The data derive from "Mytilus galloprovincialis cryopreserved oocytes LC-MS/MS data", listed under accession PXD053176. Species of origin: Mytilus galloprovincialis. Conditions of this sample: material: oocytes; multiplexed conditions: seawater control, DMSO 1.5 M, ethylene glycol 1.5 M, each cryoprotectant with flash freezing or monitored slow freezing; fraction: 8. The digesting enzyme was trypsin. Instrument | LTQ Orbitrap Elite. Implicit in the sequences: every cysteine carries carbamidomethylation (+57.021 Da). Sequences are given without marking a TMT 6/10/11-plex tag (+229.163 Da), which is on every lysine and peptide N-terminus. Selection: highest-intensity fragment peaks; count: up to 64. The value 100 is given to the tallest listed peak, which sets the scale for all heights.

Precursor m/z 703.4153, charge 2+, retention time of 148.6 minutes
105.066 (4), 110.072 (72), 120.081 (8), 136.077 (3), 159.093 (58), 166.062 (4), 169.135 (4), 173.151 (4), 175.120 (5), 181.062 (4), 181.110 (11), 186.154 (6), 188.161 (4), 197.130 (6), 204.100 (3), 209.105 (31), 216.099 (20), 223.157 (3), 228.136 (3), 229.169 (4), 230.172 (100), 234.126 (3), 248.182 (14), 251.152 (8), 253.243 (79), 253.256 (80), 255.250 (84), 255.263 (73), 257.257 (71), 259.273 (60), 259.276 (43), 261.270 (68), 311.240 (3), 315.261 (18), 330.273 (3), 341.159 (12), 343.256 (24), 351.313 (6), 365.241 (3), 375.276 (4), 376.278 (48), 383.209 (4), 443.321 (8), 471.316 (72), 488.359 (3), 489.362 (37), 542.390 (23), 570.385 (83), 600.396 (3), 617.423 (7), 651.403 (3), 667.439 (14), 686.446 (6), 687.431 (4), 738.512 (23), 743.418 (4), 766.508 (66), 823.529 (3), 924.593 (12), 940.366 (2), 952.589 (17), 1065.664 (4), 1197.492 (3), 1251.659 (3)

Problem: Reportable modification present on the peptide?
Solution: No.

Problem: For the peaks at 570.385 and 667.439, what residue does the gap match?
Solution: Between the peaks lies a gap of 97.054, matching proline (P), for which the residue mass is 97.053.

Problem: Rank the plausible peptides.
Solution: LQVPVWLHAN
Estimated confidence: 99%

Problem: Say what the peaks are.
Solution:
y2 204.100
y3 341.159
b1 343.256
b2 471.316
b3 570.385
b4 667.439
b5 766.508
b6 952.589
b7 1065.664
a1 315.261
a2 443.321
a3 542.390
a5 738.512
a6 924.593
internal PVW 383.209
imm. H 110.072
imm. W 159.093
cleaved tag 230.172